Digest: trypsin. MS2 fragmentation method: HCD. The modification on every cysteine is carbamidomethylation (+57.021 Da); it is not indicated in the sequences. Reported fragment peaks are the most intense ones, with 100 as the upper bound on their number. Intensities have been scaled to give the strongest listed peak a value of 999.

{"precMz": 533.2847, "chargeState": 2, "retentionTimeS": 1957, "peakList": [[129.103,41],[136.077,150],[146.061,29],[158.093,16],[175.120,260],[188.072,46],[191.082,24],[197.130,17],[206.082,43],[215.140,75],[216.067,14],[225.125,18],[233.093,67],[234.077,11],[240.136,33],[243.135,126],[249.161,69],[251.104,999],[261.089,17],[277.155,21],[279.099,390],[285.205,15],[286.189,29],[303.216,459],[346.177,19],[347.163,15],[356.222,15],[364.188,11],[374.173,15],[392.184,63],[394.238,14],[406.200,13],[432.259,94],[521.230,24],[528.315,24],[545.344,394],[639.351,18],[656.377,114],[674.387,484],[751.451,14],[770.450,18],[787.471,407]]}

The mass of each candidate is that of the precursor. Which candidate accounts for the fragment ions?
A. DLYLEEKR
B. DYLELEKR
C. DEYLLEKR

B, sequence DYLELEKR. b and y ions that find a matching peak: 5 for A, 10 for B and 5 for C.

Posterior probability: 0.99
Matched peaks: imm Y (136.077); y1-NH3 (158.093); y1 (175.120); int LE-CO (215.140); int LE-H2O (225.125); int LE (243.135); int YL-CO (249.161); a2 (251.104); b2-H2O (261.089); int YL (277.155); b2 (279.099); y2-H2O (285.205); y2-NH3 (286.189); y2 (303.216); int LEL (356.222); a3 (364.188); b3-H2O (374.173); b3 (392.184); y6 2+ (394.238); int YLE (406.200); y3 (432.259); b4 (521.230); y4-NH3 (528.315); y4 (545.344); y5-H2O (656.377); y5 (674.387); y6-NH3 (770.450); y6 (787.471)